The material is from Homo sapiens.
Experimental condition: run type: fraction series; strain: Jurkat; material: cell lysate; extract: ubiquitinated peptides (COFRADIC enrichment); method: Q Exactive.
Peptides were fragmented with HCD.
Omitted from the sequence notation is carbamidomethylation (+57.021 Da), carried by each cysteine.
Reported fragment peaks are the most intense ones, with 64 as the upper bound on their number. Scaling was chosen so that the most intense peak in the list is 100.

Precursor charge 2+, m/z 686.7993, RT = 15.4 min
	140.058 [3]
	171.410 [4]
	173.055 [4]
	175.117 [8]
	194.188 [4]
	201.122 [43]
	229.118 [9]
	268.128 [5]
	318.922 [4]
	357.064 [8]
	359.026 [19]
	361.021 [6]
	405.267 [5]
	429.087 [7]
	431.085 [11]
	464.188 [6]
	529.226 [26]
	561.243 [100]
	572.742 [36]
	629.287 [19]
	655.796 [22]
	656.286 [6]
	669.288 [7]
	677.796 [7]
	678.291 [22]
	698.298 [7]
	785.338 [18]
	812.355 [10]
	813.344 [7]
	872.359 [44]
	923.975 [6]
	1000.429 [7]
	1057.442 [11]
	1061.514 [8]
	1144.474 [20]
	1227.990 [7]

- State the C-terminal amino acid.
  The residue is arginine (R).

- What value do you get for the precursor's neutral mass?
  1371.584 Da = 2 × (m/z − 1.00728).

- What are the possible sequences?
  1. DLSGQSSHPCER (99%)

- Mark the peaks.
  - 561.243: y4
- 872.359: y7
- 201.122: a2
- 572.742: y10^2
- 529.226: y9^2
- 678.291: p-NH3^2
- 1144.474: y10
- 629.287: y11^2
- 785.338: y6
- 1057.442: y9
- 812.355: b8
- 229.118: b2
- 175.117: y1
- 677.796: p-H2O^2
- 1000.429: y8
- 698.298: y5
- 464.188: y3

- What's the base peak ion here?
  You are looking at y4 at m/z 561.243, which corresponds to the last 4 residues (PCER), charge 1+.

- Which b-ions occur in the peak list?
  b2 and b8.

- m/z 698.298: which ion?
  m/z 698.298 represents y5, namely the last 5 residues (HPCER), charge 1+.